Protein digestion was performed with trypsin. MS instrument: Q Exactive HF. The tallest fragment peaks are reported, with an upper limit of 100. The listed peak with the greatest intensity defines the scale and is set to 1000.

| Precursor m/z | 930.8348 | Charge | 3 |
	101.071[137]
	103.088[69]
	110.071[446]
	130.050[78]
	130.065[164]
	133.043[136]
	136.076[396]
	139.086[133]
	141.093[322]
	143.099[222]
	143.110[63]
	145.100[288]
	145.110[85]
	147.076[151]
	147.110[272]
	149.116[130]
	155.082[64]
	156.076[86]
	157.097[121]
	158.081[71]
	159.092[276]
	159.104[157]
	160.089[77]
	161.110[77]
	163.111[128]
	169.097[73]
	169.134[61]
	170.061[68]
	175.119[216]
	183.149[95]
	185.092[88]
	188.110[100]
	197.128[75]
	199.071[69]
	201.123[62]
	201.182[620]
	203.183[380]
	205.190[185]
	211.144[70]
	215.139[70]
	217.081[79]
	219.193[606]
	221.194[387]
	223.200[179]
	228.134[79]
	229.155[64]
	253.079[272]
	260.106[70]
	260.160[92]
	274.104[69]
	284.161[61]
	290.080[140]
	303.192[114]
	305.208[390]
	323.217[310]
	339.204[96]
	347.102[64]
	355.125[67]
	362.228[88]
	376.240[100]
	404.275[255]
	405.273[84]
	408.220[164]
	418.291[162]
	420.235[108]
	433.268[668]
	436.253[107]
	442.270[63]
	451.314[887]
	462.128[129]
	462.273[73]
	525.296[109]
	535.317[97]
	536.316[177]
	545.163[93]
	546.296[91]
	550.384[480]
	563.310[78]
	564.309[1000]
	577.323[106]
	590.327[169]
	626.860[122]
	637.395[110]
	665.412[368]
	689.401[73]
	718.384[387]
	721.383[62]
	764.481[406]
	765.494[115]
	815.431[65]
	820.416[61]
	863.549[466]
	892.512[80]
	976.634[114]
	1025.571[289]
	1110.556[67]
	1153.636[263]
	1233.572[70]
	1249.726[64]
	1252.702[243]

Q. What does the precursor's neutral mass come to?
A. Computed: 2789.483 Da. Method: (m/z − 1.00728) × 3.

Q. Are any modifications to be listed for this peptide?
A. Reportable modification: yes; an iTRAQ 8-plex tag on the N-terminus, carbamidomethylation on C10 and an iTRAQ 8-plex tag on K20.

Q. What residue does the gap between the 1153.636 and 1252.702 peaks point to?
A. That is a gap of 99.066, so it matches valine (V) (residue mass 99.068).

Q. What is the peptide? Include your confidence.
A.
1. (+304.21)-QMPGPPIQVC(+57.02)EGDTIVVDVK(+304.21), very high, 99%

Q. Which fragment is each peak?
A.
  101.071 immonium Q
  133.043 immonium C(cam)
  274.104 GDT internal
  339.204 PIQ internal
  347.102 C(+57.02)EG internal
  405.273 a1
  433.268 b1
  436.253 PPIQ internal
  451.314 y1
  462.128 C(+57.02)EGD internal
  462.273 PGPPI internal
  536.316 a2
  546.296 b2-18
  550.384 y2
  564.309 b2
  590.327 PGPPIQ internal
  665.412 y3
  718.384 b4
  764.481 y4
  815.431 b5
  863.549 y5
  976.634 y6
  1025.571 b7
  1153.636 b8
  1249.726 y9
  1252.702 b9

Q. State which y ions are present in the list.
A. y1, y2, y3, y4, y5, y6 and y9.

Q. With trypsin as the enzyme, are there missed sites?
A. There are none.

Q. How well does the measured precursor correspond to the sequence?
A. A theoretical m/z of 930.8378 puts the error at -3.3 ppm.